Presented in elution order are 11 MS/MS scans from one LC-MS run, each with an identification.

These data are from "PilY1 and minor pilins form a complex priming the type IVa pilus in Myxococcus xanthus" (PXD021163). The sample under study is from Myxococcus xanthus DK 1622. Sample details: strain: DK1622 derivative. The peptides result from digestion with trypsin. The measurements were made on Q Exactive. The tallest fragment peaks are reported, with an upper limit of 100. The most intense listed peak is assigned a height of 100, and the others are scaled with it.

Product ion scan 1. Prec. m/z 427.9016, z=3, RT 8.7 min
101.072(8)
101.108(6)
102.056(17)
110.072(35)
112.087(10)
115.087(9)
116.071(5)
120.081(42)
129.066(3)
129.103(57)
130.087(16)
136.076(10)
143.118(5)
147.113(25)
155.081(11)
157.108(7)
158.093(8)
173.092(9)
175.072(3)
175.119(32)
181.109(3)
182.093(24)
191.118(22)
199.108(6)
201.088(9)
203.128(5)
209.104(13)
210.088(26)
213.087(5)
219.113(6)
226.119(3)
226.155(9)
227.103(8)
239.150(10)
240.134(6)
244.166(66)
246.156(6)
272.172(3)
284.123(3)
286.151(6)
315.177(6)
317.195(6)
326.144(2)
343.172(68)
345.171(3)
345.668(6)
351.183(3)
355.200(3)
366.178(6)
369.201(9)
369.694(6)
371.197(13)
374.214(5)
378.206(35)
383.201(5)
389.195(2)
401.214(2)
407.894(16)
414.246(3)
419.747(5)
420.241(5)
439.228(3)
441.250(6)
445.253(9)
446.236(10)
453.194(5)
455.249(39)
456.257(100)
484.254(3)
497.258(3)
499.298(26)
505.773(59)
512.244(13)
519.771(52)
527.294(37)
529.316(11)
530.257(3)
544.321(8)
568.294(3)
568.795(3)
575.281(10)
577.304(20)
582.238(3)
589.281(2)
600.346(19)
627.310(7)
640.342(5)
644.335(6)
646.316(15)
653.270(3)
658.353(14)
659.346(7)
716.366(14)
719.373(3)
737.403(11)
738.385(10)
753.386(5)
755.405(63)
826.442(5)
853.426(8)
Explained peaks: 147.113 is y1 +K | 244.166 is y2 +P | 658.353 is y5 +ERE | 755.405 is y6 +P | 378.206 is y6^2 | 826.442 is y7 +A | 343.172 is b3 +RGE | 456.257 is b4 +L | 527.294 is b5 +A | 753.386 is b7 +PE | 455.249 is b8^2 +R | 519.771 is b9^2 +E | 568.294 is b10^2 +P | 129.103 is y1-H2O | 130.087 is y1-NH3 | 226.155 is y2-H2O | 355.200 is y3-H2O | 640.342 is y5-H2O | 738.385 is y6-NH3 | 369.201 is y6-H2O^2 | 369.694 is y6-NH3^2 | 326.144 is b3-NH3 | 439.228 is b4-NH3 | 315.177 is a3 | 499.298 is a5 | 199.108 is int(PE-CO) | 227.103 is int(PE) | 286.151 is int(ER) | 383.201 is int(PER) | 512.244 is int(PERE) | 101.108 is immonium K | 102.056 is immonium E | 112.087 is immonium R-NH3 | 568.795 is b10^2 13C
Leading candidate: RGELAPEREPK
Confidence: very strong
Calculated monoisotopic mass: 1280.6837 Da | Bond coverage: 8 of 10 | Neutral mass: 1280.683 Da
Another precursor seems to contribute: AFAHHGDVAQAR, 3+, precursor 427.21. Ions: 175.119 is y1 | 219.113 is b2 | 246.156 is y2 | 374.214 is y3 | 445.253 is y4 | 544.321 is y5 | 659.346 is y6 | 716.366 is y7 | 853.426 is y8

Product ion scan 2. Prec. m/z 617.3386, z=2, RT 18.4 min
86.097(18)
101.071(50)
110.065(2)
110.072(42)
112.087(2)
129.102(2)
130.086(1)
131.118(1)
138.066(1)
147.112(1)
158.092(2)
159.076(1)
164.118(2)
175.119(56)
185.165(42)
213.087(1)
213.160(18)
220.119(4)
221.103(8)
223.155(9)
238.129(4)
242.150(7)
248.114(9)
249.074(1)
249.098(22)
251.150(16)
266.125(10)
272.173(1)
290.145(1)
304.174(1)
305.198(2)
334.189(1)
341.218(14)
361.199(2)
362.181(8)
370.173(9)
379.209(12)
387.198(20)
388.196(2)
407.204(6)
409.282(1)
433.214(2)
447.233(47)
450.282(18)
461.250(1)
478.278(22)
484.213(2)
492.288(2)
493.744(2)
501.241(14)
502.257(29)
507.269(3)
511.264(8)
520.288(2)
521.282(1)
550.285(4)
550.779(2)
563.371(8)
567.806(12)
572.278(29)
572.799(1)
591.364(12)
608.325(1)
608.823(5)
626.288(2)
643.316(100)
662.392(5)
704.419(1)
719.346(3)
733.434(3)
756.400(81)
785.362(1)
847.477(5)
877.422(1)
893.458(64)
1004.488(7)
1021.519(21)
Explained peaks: 175.119 is y1 +R | 290.145 is y2 +D | 387.198 is y3 +P | 501.241 is y4 +N | 572.278 is y5 +A | 643.316 is y6 +A | 756.400 is y7 +L | 893.458 is y8 +H | 447.233 is y8^2 | 1021.519 is y9 +Q | 511.264 is y9^2 | 567.806 is y10^2 +L | 213.160 is b2 +VL | 341.218 is b3 +Q | 478.278 is b4 +H | 591.364 is b5 +L | 662.392 is b6 +A | 733.434 is b7 +A | 847.477 is b8 +N | 158.092 is y1-NH3 | 370.173 is y3-NH3 | 484.213 is y4-NH3 | 626.288 is y6-NH3 | 1004.488 is y9-NH3 | 502.257 is y9-H2O^2 | 461.250 is b4-NH3 | 521.282 is b10-H2O^2 | 185.165 is a2 | 450.282 is a4 | 608.823 is parent-NH3^2 | 213.087 is int(PD) | 223.155 is int(HL-CO) | 238.129 is int(QH-CO) | 242.150 is int(LQ) | 251.150 is int(HL) | 266.125 is int(QH) | 379.209 is int(LQH) | 86.097 is immonium L/I | 101.071 is immonium Q | 110.072 is immonium H | 112.087 is immonium R-NH3
Leading candidate: VLQHLAANPDR
Confidence: very strong
Calculated monoisotopic mass: 1232.6626 Da | Bond coverage: 10 of 10 | Neutral mass: 1232.663 Da

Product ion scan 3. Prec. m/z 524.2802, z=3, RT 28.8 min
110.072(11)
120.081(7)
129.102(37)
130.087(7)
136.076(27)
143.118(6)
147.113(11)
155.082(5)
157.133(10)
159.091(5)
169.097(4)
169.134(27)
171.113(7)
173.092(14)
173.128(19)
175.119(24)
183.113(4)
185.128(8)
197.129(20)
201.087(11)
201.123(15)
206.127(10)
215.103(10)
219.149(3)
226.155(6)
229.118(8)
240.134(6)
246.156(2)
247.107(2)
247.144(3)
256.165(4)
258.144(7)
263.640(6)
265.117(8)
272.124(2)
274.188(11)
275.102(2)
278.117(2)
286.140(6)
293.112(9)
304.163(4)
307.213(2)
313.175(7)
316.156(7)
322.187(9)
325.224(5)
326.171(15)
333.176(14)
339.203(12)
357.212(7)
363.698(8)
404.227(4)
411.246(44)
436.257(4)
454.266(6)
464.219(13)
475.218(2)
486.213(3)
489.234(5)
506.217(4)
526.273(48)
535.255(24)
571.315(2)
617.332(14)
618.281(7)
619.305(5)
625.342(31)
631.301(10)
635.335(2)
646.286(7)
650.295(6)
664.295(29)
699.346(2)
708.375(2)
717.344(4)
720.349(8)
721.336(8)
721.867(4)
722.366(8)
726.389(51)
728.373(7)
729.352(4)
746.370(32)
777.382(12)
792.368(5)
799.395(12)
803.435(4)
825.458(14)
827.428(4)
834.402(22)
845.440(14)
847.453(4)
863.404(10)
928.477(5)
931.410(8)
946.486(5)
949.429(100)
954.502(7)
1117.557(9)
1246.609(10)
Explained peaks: 175.119 is y1 +R | 274.188 is y2 +V | 411.246 is y3 +H | 206.127 is y3^2 | 526.273 is y4 +D | 263.640 is y4^2 | 625.342 is y5 +V | 313.175 is y5^2 | 726.389 is y6 +T | 363.698 is y6^2 | 825.458 is y7 +V | 954.502 is y8 +E | 1117.557 is y9 +Y | 1246.609 is y10 +E | 721.867 is y12^2 +PV | 226.155 is b2 +KP | 325.224 is b3 +V | 454.266 is b4 +E | 617.332 is b5 +Y | 746.370 is b6 +E | 845.440 is b7 +V | 946.486 is b8 +T | 708.375 is y6-H2O | 404.227 is y7-H2O^2 | 307.213 is b3-H2O | 436.257 is b4-H2O | 729.352 is b6-NH3 | 827.428 is b7-H2O | 928.477 is b8-H2O | 326.171 is int(PVE) | 489.234 is int(PVEY) | 618.281 is int(PVEYE) | 717.344 is int(PVEYEV) | 110.072 is immonium H | 136.076 is immonium Y
Leading candidate: KPVEYEVTVDHVR
Confidence: very strong
Calculated monoisotopic mass: 1569.8151 Da | Bond coverage: 12 of 12 | Neutral mass: 1569.819 Da

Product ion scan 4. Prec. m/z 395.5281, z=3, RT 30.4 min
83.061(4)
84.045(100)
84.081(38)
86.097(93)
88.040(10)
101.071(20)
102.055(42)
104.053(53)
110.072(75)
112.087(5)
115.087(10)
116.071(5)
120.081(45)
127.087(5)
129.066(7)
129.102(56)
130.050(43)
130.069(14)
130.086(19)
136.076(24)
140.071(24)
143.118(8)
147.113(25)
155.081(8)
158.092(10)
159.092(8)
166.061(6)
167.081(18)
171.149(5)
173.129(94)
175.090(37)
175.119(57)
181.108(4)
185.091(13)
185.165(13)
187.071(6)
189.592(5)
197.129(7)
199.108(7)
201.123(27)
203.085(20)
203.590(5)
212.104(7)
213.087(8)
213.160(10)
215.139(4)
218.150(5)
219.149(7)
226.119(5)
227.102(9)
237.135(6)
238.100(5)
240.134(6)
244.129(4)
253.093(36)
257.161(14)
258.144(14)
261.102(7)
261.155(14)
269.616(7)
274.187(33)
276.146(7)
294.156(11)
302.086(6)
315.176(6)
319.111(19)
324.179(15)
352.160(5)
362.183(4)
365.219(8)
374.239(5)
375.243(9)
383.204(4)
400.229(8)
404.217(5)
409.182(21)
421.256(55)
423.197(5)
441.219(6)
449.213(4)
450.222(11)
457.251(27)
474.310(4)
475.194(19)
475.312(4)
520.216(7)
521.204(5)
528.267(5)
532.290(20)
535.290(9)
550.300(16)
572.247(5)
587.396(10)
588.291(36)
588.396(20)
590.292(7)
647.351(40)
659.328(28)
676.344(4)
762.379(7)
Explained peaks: 175.119 is y1 +R | 647.351 is y6 | 324.179 is y6^2 | 762.379 is y7 +D | 450.222 is y8^2 +H | 423.197 is b4 | 212.104 is b4^2 | 269.616 is b5^2 +D | 158.092 is y1-NH3 | 315.176 is y6-H2O^2 | 441.219 is y8-H2O^2 | 520.216 is b5-H2O | 88.040 is a1 | 258.144 is a3 | 352.160 is int(HDV) | 86.097 is immonium L/I | 110.072 is immonium H | 112.087 is immonium R-NH3
Leading candidate: DGIHDVSNATR
Confidence: strong
Calculated monoisotopic mass: 1183.5582 Da | Bond coverage: 4 of 10 | Neutral mass: 1183.562 Da

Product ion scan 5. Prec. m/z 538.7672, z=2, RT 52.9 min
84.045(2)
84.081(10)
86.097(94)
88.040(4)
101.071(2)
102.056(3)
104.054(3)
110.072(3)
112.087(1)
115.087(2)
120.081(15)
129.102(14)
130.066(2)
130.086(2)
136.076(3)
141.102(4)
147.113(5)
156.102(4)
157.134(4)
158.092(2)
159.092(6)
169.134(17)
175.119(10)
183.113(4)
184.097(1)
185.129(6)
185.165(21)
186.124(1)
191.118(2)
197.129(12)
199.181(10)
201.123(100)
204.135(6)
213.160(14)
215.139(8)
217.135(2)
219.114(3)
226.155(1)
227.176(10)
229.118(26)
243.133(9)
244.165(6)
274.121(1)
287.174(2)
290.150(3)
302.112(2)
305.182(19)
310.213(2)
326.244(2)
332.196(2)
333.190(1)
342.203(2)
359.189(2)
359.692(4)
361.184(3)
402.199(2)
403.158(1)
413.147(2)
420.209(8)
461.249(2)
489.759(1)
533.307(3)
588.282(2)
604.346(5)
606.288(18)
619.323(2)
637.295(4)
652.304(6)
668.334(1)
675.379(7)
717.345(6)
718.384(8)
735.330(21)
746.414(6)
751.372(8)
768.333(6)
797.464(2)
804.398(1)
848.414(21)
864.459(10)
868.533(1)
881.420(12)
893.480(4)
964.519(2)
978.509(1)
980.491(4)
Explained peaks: 147.113 is y1 +K | 204.135 is y2 +G | 305.182 is y3 +T | 420.209 is y4 +D | 606.288 is y5 +W | 735.330 is y6 +E | 848.414 is y7 +I | 229.118 is b2 +DI | 342.203 is b3 +I | 129.102 is y1-H2O | 130.086 is y1-NH3 | 186.124 is y2-H2O | 287.174 is y3-H2O | 402.199 is y4-H2O | 588.282 is y5-H2O | 88.040 is a1 | 201.123 is a2 | 199.181 is int(II-CO) | 215.139 is int(IE-CO) | 227.176 is int(II) | 243.133 is int(IE) | 274.121 is int(WD-CO) | 302.112 is int(WD) | 403.158 is int(WDT) | 84.045 is immonium E-H2O | 84.081 is immonium K-NH3 | 86.097 is immonium L/I | 102.056 is immonium E | 159.092 is immonium W
Leading candidate: DIIEWDTGK
Confidence: very strong
Calculated monoisotopic mass: 1075.5186 Da | Bond coverage: 7 of 8 | Neutral mass: 1075.520 Da

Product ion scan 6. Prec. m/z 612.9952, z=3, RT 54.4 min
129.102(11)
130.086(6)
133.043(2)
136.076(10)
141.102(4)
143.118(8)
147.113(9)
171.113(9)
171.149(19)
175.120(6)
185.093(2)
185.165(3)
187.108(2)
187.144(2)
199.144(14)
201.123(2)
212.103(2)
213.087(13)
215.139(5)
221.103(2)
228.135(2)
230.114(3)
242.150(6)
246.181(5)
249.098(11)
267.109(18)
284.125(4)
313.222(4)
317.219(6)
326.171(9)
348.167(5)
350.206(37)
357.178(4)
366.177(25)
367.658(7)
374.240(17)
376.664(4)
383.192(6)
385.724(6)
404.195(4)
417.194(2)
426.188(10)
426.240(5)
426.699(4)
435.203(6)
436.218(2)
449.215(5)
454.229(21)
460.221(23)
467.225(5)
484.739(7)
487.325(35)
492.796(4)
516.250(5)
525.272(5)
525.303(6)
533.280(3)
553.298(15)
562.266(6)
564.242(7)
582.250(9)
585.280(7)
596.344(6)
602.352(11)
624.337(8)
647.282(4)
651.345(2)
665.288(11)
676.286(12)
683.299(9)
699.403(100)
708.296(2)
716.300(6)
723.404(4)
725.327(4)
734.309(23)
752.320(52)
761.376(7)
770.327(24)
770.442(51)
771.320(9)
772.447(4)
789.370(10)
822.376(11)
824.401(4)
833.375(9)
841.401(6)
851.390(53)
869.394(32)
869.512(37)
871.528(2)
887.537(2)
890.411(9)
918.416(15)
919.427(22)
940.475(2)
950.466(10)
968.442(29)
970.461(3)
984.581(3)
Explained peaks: 147.113 is y1 +K | 246.181 is y2 +V | 317.219 is y3 +A | 374.240 is y4 +G | 487.325 is y5 +L | 602.352 is y6 +D | 699.403 is y7 +P | 350.206 is y7^2 | 770.442 is y8 +A | 385.724 is y8^2 | 869.512 is y9 +V | 267.109 is b2 +EH | 366.177 is b3 +V | 467.225 is b4 +T | 582.250 is b5 +D | 683.299 is b6 +T | 770.327 is b7 +S | 869.394 is b8 +V | 435.203 is b8^2 | 484.739 is b9^2 +V | 129.102 is y1-H2O | 130.086 is y1-NH3 | 249.098 is b2-H2O | 348.167 is b3-H2O | 449.215 is b4-H2O | 564.242 is b5-H2O | 665.288 is b6-H2O | 752.320 is b7-H2O | 376.664 is b7-H2O^2 | 851.390 is b8-H2O | 950.466 is b9-H2O | 525.272 is b10-H2O^2 | 841.401 is a8 | 143.118 is int(VA-CO) | 171.113 is int(VA) | 171.149 is int(VV-CO) | 185.093 is int(PD-CO) | 187.108 is int(SV) | 199.144 is int(VV) | 201.123 is int(VT) | 213.087 is int(PD) | 228.135 is int(GAV) | 242.150 is int(LGA) | 284.125 is int(APD) | 326.171 is int(PDL) | 357.178 is int(DLGA) | 383.192 is int(VAPD) | 454.229 is int(PDLGA) | 553.298 is int(PDLGAV)
Leading candidate: EHVTDTSVVVAPDLGAVK
Confidence: very strong
Calculated monoisotopic mass: 1835.9629 Da | Bond coverage: 16 of 17 | Neutral mass: 1835.964 Da

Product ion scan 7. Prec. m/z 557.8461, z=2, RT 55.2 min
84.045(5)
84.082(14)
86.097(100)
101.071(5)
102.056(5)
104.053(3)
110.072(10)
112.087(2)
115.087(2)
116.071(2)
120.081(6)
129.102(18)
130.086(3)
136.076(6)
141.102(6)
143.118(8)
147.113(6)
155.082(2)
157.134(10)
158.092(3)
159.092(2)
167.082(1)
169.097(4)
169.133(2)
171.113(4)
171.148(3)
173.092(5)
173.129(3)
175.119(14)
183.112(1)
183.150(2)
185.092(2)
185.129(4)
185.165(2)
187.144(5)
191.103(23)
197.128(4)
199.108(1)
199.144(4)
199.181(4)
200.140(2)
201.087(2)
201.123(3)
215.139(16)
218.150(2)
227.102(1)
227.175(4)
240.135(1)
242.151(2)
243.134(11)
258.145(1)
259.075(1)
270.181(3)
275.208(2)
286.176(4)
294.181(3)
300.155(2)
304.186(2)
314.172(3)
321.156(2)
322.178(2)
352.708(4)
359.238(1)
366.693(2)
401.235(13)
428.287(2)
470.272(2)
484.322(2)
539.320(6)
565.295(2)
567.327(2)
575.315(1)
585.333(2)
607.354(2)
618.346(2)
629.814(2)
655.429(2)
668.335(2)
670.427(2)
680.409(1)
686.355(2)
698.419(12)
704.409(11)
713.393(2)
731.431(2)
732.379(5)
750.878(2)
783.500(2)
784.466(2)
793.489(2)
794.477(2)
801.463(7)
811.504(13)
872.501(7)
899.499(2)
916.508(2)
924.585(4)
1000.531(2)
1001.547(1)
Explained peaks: 191.103 is y2 +TA | 304.186 is y3 +L | 200.140 is b2 +KA | 585.333 is b6 | 698.419 is b7 +I | 811.504 is b8 +I | 924.585 is b9 +L | 173.092 is y2-H2O | 286.176 is y3-H2O | 183.112 is b2-NH3 | 567.327 is b6-H2O | 680.409 is b7-H2O | 793.489 is b8-H2O | 794.477 is b8-NH3 | 670.427 is a7 | 240.135 is int(GSI-H2O) | 258.145 is int(GSI) | 84.045 is immonium Q-NH3 | 84.082 is immonium K-NH3 | 86.097 is immonium L/I | 101.071 is immonium Q
Leading candidate: KALQGSIILTA
Confidence: very strong
Calculated monoisotopic mass: 1113.6758 Da | Bond coverage: 5 of 10 | Neutral mass: 1113.678 Da

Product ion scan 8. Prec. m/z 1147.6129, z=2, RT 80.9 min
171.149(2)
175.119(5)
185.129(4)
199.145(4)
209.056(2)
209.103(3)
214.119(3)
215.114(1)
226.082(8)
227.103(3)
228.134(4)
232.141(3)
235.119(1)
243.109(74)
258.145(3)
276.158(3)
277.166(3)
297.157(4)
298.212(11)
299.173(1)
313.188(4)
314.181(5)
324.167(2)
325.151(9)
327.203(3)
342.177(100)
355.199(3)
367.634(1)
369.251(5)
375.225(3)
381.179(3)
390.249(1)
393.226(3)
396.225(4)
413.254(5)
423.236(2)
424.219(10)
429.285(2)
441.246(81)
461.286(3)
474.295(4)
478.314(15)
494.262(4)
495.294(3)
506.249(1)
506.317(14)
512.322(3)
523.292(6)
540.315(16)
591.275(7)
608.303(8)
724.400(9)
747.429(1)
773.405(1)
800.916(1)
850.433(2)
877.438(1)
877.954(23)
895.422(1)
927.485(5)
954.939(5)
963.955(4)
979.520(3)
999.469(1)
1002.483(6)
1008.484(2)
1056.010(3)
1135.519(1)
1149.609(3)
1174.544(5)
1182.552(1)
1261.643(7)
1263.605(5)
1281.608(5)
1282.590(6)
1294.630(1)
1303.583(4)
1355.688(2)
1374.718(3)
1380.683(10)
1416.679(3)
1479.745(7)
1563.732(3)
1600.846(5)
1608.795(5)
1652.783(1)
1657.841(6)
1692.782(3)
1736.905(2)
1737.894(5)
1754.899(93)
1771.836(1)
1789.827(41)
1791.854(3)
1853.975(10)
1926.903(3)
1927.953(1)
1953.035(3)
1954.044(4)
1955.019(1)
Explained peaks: 276.158 is y2 +EK | 375.225 is y3 +V | 474.295 is y4 +V | 747.429 is y7 +SSV | 979.520 is y9 +TM | 1261.643 is y12 +NPA | 1374.718 is y13 +L | 1600.846 is y15 +PE | 800.916 is y15^2 | 1657.841 is y16 +G | 1754.899 is y17 +P | 877.954 is y17^2 | 1853.975 is y18 +V | 927.485 is y18^2 | 1953.035 is y19 +V | 243.109 is b2 +NQ | 342.177 is b3 +V | 441.246 is b4 +V | 540.315 is b5 +V | 258.145 is y2-H2O | 1736.905 is y17-H2O | 1737.894 is y17-NH3 | 226.082 is b2-NH3 | 324.167 is b3-H2O | 325.151 is b3-NH3 | 423.236 is b4-H2O | 424.219 is b4-NH3 | 523.292 is b5-NH3 | 215.114 is a2 | 314.181 is a3 | 413.254 is a4 | 512.322 is a5 | 171.149 is int(VV-CO) | 199.145 is int(VV) | 227.103 is int(PE) | 228.134 is int(QV) | 298.212 is int(VVV) | 327.203 is int(QVV) | 381.179 is int(PGPE) | 396.225 is int(LNPA) | 494.262 is int(PGPEL) | 608.303 is int(PGPELN) | 1954.044 is y19 13C
Leading candidate: NQVVVPGPELNPATMSSVVVEK
Confidence: very strong
Calculated monoisotopic mass: 2293.1988 Da | Bond coverage: 13 of 21 | Neutral mass: 2293.211 Da

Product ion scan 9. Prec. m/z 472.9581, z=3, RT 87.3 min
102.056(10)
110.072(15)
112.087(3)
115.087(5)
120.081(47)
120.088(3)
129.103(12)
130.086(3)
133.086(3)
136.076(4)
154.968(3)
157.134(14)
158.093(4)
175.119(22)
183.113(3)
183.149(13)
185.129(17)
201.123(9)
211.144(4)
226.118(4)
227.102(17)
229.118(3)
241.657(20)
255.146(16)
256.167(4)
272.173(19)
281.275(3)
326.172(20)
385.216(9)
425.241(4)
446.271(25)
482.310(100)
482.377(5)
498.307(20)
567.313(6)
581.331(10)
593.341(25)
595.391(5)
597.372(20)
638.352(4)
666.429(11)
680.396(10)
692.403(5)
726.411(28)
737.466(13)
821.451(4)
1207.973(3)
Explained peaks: 175.119 is y1 +R | 272.173 is y2 +P | 482.310 is y4 +PL | 241.657 is y4^2 | 595.391 is y5 +I | 666.429 is y6 +A | 737.466 is y7 +A | 185.129 is b2 +LA | 256.167 is b3 +A | 581.331 is b6 +PEV | 680.396 is b7 +V | 158.093 is y1-NH3 | 255.146 is y2-NH3 | 157.134 is a2 | 183.149 is int(IP-CO) | 201.123 is int(EV-CO) | 211.144 is int(IP) | 227.102 is int(PE) | 229.118 is int(EV) | 326.172 is int(PEV) | 425.241 is int(PEVV) | 567.313 is int(PEVVAA) | 102.056 is immonium E | 112.087 is immonium R-NH3
Leading candidate: LAAPEVVAAIPLPR
Confidence: very strong
Calculated monoisotopic mass: 1415.8500 Da | Bond coverage: 9 of 13 | Neutral mass: 1415.852 Da
Another precursor seems to contribute: RLDLVEVFGLTR, 3+, precursor 473.28. Ions: 446.271 is y4 | 498.307 is b4 | 593.341 is y5 | 597.372 is b5 | 726.411 is b6 | 821.451 is y7

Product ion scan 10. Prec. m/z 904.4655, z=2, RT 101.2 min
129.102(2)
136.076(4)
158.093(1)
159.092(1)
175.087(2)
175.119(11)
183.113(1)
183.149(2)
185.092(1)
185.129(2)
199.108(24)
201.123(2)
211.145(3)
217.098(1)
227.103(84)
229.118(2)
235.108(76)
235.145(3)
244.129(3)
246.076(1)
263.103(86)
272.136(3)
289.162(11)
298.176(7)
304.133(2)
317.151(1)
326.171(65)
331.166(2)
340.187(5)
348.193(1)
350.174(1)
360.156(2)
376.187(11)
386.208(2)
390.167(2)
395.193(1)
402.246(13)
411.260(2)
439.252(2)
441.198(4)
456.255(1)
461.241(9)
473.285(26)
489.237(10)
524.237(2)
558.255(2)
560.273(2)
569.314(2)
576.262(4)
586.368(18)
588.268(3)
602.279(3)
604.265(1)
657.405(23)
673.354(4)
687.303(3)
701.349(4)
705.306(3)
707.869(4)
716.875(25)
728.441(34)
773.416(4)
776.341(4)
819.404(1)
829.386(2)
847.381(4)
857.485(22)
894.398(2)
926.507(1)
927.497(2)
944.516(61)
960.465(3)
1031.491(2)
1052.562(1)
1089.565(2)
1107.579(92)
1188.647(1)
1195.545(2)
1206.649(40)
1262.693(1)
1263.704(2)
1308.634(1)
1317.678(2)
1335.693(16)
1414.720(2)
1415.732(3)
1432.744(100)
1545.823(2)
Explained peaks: 175.119 is y1 +R | 289.162 is y2 +N | 402.246 is y3 +L | 473.285 is y4 +A | 586.368 is y5 +L | 657.405 is y6 +A | 728.441 is y7 +A | 857.485 is y8 +E | 944.516 is y9 +S | 1107.579 is y10 +Y | 1206.649 is y11 +V | 1335.693 is y12 +E | 1432.744 is y13 +P | 716.875 is y13^2 | 1545.823 is y14 +L | 773.416 is y14^2 | 263.103 is b2 +DF | 376.187 is b3 +L | 602.279 is b5 +PE | 701.349 is b6 +V | 158.093 is y1-NH3 | 272.136 is y2-NH3 | 456.255 is y4-NH3 | 926.507 is y9-H2O | 927.497 is y9-NH3 | 1089.565 is y10-H2O | 1188.647 is y11-H2O | 1317.678 is y12-H2O | 1414.720 is y13-H2O | 707.869 is y13-H2O^2 | 235.108 is a2 | 348.193 is a3 | 673.354 is a6 | 183.149 is int(LP-CO) | 185.129 is int(AL) | 199.108 is int(PE-CO) | 201.123 is int(EV-CO) | 211.145 is int(LP) | 227.103 is int(PE) | 229.118 is int(EV) | 326.171 is int(PEV) | 340.187 is int(LPE) | 439.252 is int(LPEV) | 489.237 is int(PEVY) | 576.262 is int(PEVYS) | 705.306 is int(PEVYSE) | 136.076 is immonium Y | 1415.732 is y13-H2O 13C
Leading candidate: DFLPEVYSEAALALNR
Confidence: very strong
Calculated monoisotopic mass: 1806.9152 Da | Bond coverage: 14 of 15 | Neutral mass: 1806.916 Da

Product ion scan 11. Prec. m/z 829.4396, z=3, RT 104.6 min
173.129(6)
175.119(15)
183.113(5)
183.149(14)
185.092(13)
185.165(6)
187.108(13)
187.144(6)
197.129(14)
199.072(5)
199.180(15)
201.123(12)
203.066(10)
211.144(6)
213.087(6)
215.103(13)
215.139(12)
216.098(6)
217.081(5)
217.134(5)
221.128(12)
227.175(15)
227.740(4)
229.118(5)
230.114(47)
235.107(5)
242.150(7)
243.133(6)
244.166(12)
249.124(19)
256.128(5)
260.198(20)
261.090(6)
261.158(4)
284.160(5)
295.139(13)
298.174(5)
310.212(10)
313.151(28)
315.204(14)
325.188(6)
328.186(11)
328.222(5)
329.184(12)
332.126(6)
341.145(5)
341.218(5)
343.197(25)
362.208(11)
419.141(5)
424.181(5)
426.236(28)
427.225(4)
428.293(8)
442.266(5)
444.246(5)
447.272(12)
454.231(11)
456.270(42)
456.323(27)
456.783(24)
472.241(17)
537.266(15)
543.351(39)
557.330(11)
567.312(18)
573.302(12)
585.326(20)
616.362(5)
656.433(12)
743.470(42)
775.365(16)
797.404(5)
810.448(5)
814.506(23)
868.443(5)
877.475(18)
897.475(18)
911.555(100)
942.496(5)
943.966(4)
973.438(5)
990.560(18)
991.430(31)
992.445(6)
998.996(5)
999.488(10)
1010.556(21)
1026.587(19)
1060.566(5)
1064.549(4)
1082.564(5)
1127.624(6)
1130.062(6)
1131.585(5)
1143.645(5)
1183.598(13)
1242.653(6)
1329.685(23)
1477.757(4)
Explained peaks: 260.198 is y2 +LK | 456.323 is y4 +PV | 543.351 is y5 +S | 656.433 is y6 +L | 743.470 is y7 +S | 814.506 is y8 +A | 911.555 is y9 +P | 1026.587 is y10 +D | 1127.624 is y11 +T | 1242.653 is y12 +D | 1329.685 is y13 +S | 230.114 is b3 +TGA | 343.197 is b4 +L | 585.326 is b6 +LE | 897.475 is b9 +PSQ | 1010.556 is b10 +L | 447.272 is y9-H2O^2 | 942.496 is y18-H2O^2 | 325.188 is b4-H2O | 567.312 is b6-H2O | 315.204 is a4 | 557.330 is a6 | 242.150 is int(GAL) | 256.128 is int(PAS) | 284.160 is int(SPV) | 295.139 is int(PSQ-H2O) | 298.174 is int(LSP) | 310.212 is int(PVL) | 313.151 is int(PSQ) | 329.184 is int(SQL) | 419.141 is int(SDTD) | 426.236 is int(PSQL) | 573.302 is int(PSQLF)
Leading candidate: TGALLEPSQLFSDTDPASLSPVLK
Confidence: strong
Calculated monoisotopic mass: 2485.2952 Da | Bond coverage: 16 of 23 | Neutral mass: 2485.297 Da